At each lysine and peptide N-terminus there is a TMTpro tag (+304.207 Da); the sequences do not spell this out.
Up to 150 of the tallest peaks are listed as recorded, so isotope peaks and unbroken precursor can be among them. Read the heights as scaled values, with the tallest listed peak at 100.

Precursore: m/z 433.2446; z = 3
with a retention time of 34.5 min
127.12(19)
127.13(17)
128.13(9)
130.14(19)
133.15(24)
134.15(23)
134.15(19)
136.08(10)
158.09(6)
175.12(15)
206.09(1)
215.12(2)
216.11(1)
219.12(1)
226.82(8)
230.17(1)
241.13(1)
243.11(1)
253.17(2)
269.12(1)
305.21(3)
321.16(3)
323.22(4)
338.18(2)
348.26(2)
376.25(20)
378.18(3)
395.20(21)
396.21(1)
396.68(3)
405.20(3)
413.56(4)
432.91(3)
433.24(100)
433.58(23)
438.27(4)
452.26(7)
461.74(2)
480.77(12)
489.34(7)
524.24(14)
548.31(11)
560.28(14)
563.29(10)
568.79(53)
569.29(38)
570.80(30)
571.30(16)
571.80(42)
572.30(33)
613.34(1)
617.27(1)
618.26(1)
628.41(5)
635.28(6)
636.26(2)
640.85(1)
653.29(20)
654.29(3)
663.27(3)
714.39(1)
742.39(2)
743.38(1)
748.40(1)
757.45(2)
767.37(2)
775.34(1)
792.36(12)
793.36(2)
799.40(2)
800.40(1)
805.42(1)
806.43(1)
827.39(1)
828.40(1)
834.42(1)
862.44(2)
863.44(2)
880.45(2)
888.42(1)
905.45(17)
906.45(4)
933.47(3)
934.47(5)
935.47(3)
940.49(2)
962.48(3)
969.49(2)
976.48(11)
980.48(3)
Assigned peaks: y1+ +R (175.12), y2+ +Y (338.18), y3+ +G (395.20), y4+ +E (524.24), y5+ +E (653.29), y6++ +R (405.20), y7++ +L (461.74), b1+ +A (376.25), b2+ +L (489.34), b3++ +R (323.22), b5++ +EE (452.26), b6++ +G (480.77), y1-NH3+ (158.09), y2-NH3+ (321.16), y3-NH3+ (378.18), y5-H2O+ (635.28), y5-NH3+ (636.26), y6-NH3+ (792.36), y6-NH3++ (396.68), y7-NH3+ (905.45), b3-NH3+ (628.41), b4-NH3+ (757.45), a1+ (348.26), precursor+++ (433.24), immonium Y (136.08), whole tag (305.21), reporter ion (127.12), reporter ion (127.13), reporter ion (128.13), reporter ion (130.14), reporter ion (133.15), reporter ion (134.15), reporter ion (134.15), y3+ M+1 (396.21), precursor+++ M+1 (433.58), y5+ M+1 (654.29), y6-NH3+ M+1 (793.36), y7-NH3+ M+1 (906.45)
Candidate: ALREEGYR (prob. 99%)
Molecular formula: C50[13C]7H93N15[15N]2O17 | Calculated monoisotopic mass: 1296.7111 Da | Bond coverage: 7 of 7 | Stretches of unproven order: none

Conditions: The peptides result from digestion with trypsin. The measurements were made on Orbitrap Fusion Lumos.